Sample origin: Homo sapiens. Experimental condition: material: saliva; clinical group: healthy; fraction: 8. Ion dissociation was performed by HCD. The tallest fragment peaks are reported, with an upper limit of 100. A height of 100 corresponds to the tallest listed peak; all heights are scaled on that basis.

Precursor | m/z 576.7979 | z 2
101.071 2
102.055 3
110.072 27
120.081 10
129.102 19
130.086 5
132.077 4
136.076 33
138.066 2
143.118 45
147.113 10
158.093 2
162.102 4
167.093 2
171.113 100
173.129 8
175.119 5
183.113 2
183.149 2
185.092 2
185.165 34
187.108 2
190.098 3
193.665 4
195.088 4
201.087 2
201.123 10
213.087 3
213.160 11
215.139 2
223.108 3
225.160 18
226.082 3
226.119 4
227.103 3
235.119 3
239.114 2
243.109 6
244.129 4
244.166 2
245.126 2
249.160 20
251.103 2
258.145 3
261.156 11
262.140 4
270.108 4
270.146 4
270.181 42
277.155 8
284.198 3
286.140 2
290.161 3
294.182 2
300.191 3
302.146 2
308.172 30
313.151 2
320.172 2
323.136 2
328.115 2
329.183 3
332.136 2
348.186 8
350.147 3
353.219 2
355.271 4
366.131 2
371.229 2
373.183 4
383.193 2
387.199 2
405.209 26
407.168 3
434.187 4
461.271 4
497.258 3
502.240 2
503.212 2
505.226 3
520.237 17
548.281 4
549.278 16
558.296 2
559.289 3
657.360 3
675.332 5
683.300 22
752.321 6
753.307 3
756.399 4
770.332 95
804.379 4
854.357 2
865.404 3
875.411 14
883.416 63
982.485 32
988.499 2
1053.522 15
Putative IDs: {"VAVISYDGSNK": 0.99}
Theoretical neutral mass: 1151.5823 Da; Mass error: -0.9 ppm; Explained intensity: 67%; Observed mass: 1151.581 Da
Labelled peaks: y1-H2O 129.102 | y1-NH3 130.086 | imm Y 136.076 | a2 143.118 | y1 147.113 | b2 171.113 | IS-CO internal 173.129 | IS-H2O internal 183.113 | VI-CO internal 185.165 | IS internal 201.123 | VI internal 213.160 | SY-CO internal 223.108 | y2-NH3 244.129 | SY internal 251.103 | y2 261.156 | b3 270.181 | AVI internal 284.198 | VIS internal 300.191 | y3 348.186 | SYD internal 366.131 | AVIS internal 371.229 | y4-H2O 387.199 | y4 405.209 | y5-NH3 503.212 | y5 520.237 | y6 683.300 | y7-H2O 752.321 | y7-NH3 753.307 | y7 770.332 | y8-H2O 865.404 | y8 883.416 | y9 982.485 | y10 1053.522